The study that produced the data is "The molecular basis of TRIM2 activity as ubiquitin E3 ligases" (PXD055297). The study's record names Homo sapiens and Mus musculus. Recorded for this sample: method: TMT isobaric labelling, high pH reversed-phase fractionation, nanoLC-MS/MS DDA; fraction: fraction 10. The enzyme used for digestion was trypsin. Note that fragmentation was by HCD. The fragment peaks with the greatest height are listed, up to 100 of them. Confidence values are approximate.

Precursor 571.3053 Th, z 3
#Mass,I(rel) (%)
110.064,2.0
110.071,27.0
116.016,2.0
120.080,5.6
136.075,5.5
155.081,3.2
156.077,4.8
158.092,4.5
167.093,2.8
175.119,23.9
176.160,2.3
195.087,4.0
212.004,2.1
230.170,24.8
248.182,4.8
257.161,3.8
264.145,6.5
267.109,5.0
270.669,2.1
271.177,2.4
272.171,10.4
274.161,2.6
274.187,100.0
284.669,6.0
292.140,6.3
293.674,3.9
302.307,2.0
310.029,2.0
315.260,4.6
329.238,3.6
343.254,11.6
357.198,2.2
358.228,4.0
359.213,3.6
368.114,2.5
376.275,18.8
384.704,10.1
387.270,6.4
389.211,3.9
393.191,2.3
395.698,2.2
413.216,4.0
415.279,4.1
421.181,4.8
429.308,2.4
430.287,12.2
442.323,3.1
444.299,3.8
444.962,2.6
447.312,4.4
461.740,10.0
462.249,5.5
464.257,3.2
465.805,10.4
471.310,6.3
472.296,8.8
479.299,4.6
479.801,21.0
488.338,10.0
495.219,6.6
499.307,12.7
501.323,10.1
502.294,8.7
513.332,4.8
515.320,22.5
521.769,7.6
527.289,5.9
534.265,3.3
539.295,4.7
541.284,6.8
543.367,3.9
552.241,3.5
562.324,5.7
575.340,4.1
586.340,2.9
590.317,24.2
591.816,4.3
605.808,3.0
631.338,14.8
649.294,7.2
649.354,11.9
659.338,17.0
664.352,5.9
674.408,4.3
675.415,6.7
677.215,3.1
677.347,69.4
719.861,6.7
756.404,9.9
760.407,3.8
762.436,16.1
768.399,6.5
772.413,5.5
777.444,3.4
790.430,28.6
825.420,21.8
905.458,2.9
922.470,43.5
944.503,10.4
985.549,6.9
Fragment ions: y1 = 175.119 | y2 = 274.187 | y3 = 389.211 | y4 = 502.294 | y5 = 631.338 | y6 = 768.399 | y6²⁺ = 384.704 | y7 = 825.420 | y7²⁺ = 413.216 | y8 = 922.470 | y8²⁺ = 461.740 | b1 = 343.254 | b2 = 430.287 | b3 = 590.317 | b4 = 677.347 | b5 = 790.430 | b7 = 944.503 | b8²⁺ = 541.284 | b9²⁺ = 605.808 | b11²⁺ = 719.861 | y1-NH3 = 158.092 | y2-NH3 = 257.161 | b4-H2O = 659.338 | b5-H2O = 772.413 | a1 = 315.260 | a3 = 562.324 | a4 = 649.354 | a5 = 762.436 | int. PG = 155.081 | int. GH-CO = 167.093 | int. GH = 195.087 | int. HE = 267.109 | int. PGH = 292.140 | int. PGHE = 421.181 | int. HELD = 495.219 | int. PGHEL = 534.265 | int. PGHELD = 649.294 | immonium H = 110.071 | whole tag = 230.170
Leading candidate: (+229.16)-LSC(+57.02)SLPGHELDVR - very high
PTMs: a TMT 6/10/11-plex tag on the N-terminus and carbamidomethylation on C3; Chemical formula: C70[13C]4H123N20[15N]O23S; Theoretical neutral mass: 1710.8926 Da; Precursor error: +0.9 ppm; Explained intensity: 63%; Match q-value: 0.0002; Protein's organism: Mus musculus; Observed mass: 1710.894 Da